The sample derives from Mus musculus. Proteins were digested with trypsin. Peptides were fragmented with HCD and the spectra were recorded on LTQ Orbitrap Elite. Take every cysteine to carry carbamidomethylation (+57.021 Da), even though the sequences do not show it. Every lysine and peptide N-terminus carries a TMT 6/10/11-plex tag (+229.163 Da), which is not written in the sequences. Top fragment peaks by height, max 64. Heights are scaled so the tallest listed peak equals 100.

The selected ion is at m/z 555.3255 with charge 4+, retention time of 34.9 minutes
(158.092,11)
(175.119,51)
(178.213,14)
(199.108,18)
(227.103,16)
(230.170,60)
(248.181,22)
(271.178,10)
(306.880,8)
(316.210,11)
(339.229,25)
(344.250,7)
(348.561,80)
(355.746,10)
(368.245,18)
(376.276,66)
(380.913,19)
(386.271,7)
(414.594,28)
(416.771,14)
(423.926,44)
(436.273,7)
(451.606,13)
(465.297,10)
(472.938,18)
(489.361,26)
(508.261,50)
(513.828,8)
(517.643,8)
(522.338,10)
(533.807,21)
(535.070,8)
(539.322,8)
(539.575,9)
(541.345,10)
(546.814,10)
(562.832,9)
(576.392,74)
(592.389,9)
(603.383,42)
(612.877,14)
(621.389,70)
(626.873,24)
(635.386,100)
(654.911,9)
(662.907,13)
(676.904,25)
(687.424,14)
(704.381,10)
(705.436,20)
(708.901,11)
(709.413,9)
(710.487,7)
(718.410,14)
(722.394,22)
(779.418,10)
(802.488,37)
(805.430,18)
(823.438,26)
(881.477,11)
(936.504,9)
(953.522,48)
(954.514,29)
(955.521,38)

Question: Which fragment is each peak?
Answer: [(635.386, "b9^2+"), (348.561, "b7^3+"), (576.392, "y3"), (376.276, "y1"), (230.170, "whole tag"), (423.926, "b9^3+"), (802.488, "y5"), (489.361, "y2"), (626.873, "b9-NH3^2+"), (705.436, "y4"), (380.913, "b8^3+"), (368.245, "b4-NH3^2+"), (472.938, "b10^3+"), (199.108, "int PE-CO"), (227.103, "int PE"), (416.771, "b5-NH3^2+"), (687.424, "y4-H2O"), (316.210, "b6^3+"), (708.901, "b10^2+"), (465.297, "b6-NH3^2+"), (522.338, "b7^2+"), (539.575, "p-CH4SO^4+ isotope"), (513.828, "b7-NH3^2+"), (539.322, "p-CH4SO^4+"), (386.271, "b1")]

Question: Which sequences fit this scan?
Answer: RLPRPPPPEM[Oxidation]PESLK (prob. 99%)

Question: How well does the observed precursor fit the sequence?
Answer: +0.9 ppm, based on a calculated m/z of 555.3250.

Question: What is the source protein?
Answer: Solute carrier family 25 member 3 (Slc25a3, Q8VEM8), residues 336 to 350.

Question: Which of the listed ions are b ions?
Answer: b1, b6, b7, b8, b9 and b10.

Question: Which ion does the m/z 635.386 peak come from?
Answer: The peak at m/z 635.386 is assigned to b9^2+, which represents the first 9 residues (RLPRPPPPE), charge 2+.